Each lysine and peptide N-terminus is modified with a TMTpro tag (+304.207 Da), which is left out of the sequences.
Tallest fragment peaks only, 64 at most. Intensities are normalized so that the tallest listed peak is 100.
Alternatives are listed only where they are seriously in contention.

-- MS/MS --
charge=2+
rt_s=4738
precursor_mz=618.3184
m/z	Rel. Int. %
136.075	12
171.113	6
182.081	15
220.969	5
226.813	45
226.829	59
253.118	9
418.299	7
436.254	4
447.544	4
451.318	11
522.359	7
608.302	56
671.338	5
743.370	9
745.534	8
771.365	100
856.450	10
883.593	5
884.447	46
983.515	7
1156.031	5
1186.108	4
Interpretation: MGDYIVAY
P(correct): 0.99
Mods: only the fixed ones | Chemical formula: C51[13C]7H87N9[15N]2O16S | Calculated monoisotopic mass: 1234.6229 Da | Precursor error: -0.5 ppm | Backbone bonds with an ion: 6 of 7 | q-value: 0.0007 | Observed mass: 1234.622 Da | Order taken from the database: G2-D3
Matched peaks: 136.075 (imm Y), 171.113 (internal-VA), 182.081 (y1), 253.118 (y2), 436.254 (b1), 608.302 (b3), 743.370 (a4), 771.365 (b4), 856.450 (a5), 884.447 (b5), 983.515 (b6)

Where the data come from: Digestion enzyme: trypsin. Source instrument: Orbitrap Fusion Lumos.